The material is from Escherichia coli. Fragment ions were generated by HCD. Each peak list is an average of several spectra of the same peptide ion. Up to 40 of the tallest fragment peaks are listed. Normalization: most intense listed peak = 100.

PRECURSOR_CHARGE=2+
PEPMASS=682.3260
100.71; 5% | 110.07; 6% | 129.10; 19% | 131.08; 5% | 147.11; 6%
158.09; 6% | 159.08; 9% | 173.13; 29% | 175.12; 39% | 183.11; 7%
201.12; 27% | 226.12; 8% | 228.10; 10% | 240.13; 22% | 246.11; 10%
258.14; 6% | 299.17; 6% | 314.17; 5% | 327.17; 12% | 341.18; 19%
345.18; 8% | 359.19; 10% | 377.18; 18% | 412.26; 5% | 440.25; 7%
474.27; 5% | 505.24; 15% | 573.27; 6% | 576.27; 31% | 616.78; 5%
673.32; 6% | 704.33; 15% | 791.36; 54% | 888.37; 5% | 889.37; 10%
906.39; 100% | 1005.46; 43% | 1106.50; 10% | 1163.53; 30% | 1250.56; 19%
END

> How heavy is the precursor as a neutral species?
A neutral mass of 1362.637 Da follows from (m/z − 1.00728) × 2.

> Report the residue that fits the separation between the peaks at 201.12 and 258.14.
The residue matching the gap of 57.02 is glycine (G), residue mass 57.02.

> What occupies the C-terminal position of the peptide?
Arginine, i.e. R.

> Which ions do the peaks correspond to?
* 175.12 = y1
* 377.18 = y3
* 505.24 = y4
* 576.27 = y5
* 704.33 = y6
* 791.36 = y7
* 906.39 = y8
* 1005.46 = y9
* 1106.50 = y10
* 1163.53 = y11
* 1250.56 = y12
* 201.12 = b2
* 258.14 = b3
* 359.19 = b4
* 158.09 = y1-17
* 888.37 = y8-18
* 889.37 = y8-17
* 616.78 = y12-18(2+)
* 183.11 = b2-18
* 240.13 = b3-18
* 341.18 = b4-18
* 440.25 = b5-18
* 173.13 = a2
* 673.32 = p-18(2+)
* 131.08 = int GT-28
* 159.08 = int GT
* 228.10 = int SGT-18
* 246.11 = int SGT
* 345.18 = int SGTV

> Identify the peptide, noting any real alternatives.
LSGTVDSQAQSDR (confidence 99%)

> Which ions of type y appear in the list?
y1, y3, y4, y5, y6, y7, y8, y9, y10, y11 and y12.